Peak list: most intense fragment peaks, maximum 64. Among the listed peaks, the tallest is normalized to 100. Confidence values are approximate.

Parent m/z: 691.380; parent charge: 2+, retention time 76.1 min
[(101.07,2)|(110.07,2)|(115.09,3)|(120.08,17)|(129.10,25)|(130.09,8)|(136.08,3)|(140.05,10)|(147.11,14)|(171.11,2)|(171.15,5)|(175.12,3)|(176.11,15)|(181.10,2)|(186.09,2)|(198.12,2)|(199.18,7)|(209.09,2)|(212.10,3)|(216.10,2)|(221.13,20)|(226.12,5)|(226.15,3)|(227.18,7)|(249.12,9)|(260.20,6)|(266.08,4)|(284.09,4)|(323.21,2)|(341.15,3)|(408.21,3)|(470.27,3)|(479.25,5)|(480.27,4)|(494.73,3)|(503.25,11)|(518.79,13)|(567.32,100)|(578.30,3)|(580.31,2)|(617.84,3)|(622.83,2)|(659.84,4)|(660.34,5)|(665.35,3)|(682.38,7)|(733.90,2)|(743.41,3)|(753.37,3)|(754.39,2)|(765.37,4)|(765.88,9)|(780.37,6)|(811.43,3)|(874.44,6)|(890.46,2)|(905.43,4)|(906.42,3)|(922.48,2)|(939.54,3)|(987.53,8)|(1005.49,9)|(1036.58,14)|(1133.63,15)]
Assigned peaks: 147.11 [y1], 260.20 [y2], 811.43 [y6], 939.54 [y7], 470.27 [y7²⁺], 1036.58 [y8], 518.79 [y8²⁺], 1133.63 [y9], 567.32 [y9²⁺], 617.84 [y10²⁺], 249.12 [b2], 129.10 [y1-H2O], 130.09 [y1-NH3], 479.25 [b8-H2O²⁺], 221.13 [a2], 682.38 [p-H2O²⁺], 226.15 [internal PK], 323.21 [internal PPK], 580.31 [internal PPKQE], 101.07 [Imm-Q], 120.08 [Imm-F]
Putative peptide: FTPPKQEFFLK
Confidence: 99%
PTMs: none | Theoretical neutral mass: 1380.7442 Da | Share of listed intensity explained: 59% | Bonds covered: 7 of 10 | Protein: PurE domain-containing protein (NEMVEDRAFT_v1g142804, A7T273) | Position in protein: 119-129 | Species: Nematostella vectensis | Measured neutral mass: 1380.745 Da | Order not fixed by the main ion series: Q6-F9

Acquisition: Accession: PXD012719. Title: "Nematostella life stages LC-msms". Sample organism: Nematostella vectensis. Peptides were produced with trypsin as the protease. Note that the data were acquired on Q Exactive with HCD fragmentation.